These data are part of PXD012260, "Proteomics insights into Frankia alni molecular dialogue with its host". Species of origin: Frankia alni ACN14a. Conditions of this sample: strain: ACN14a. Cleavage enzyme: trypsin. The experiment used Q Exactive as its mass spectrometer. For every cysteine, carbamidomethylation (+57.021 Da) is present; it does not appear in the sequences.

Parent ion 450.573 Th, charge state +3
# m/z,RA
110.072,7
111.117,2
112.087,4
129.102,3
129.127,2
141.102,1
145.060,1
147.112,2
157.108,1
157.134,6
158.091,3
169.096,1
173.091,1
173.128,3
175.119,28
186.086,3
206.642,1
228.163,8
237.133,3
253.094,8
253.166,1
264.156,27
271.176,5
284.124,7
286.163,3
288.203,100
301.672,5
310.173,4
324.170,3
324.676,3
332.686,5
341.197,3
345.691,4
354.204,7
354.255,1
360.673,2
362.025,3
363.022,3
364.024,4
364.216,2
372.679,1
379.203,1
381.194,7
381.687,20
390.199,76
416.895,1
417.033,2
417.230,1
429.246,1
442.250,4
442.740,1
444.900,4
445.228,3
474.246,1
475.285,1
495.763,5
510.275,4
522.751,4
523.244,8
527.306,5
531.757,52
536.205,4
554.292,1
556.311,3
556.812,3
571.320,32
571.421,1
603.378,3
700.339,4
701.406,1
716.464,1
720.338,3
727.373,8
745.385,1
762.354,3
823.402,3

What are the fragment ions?
288.20: y2, 390.20: b6++, 531.76: b9++, 571.32: y5, 175.12: y1, 264.16: b4++, 381.69: b6-NH3++, 523.24: b9-NH3++, 253.09: int. DH, 284.12: int. DPA, 110.07: immonium H, 381.19: b6-H2O++, 271.18: y2-NH3, 332.69: b5++, 527.31: b4, 522.75: b9-H2O++, 444.90: p-NH3+++, 112.09: immonium R-NH3, 510.28: b4-NH3, 823.40: y7, 158.09: y1-NH3, 324.17: b5-NH3++, 286.16: y5++, 474.25: b8++, 157.11: y1-H2O, 554.29: y5-NH3, 141.10: int. PA-CO, 169.10: int. PA, 206.64: b3++

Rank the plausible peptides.
* RVRDHDPADIR | 0.99

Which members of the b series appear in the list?
b3, b4, b5, b6, b8 and b9.

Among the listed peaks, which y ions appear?
y1, y2, y5 and y7.